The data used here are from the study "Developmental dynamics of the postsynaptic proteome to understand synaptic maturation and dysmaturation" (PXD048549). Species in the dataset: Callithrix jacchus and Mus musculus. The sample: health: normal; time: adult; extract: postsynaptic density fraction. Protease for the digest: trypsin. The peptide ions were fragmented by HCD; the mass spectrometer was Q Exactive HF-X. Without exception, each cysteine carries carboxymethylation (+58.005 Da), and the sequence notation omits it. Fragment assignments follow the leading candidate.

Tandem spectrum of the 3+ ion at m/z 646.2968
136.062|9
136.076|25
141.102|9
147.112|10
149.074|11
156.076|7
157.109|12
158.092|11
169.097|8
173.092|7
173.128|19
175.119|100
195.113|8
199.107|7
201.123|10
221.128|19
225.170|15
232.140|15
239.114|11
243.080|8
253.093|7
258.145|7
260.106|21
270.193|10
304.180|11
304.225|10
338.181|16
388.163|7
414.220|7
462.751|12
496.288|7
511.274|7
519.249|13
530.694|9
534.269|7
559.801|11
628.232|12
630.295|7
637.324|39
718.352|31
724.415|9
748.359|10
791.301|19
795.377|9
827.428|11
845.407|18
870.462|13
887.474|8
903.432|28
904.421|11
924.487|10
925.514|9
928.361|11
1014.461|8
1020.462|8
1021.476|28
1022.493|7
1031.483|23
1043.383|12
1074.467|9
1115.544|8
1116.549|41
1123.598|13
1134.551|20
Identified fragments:
  175.119 y1
  232.140 y2
  519.249 y5
  748.359 y7
  845.407 y8
  173.092 b2
  157.109 y1-18
  158.092 y1-17
  1074.467 b9-18
  136.076 imm(Y)
Best candidate: ATQQHYDFTPTQTADGR - probable, 90%
Calculated mass: 1935.8711 Da | Source protein: DNA-dependent protein kinase catalytic subunit (PRKDC, A0A5F4W476) | Location: 2642-2658 | Neutral mass: 1935.869 Da | Order not shown by the fragments: A1-T2, Q3-T9, T11-Q12, T13-D15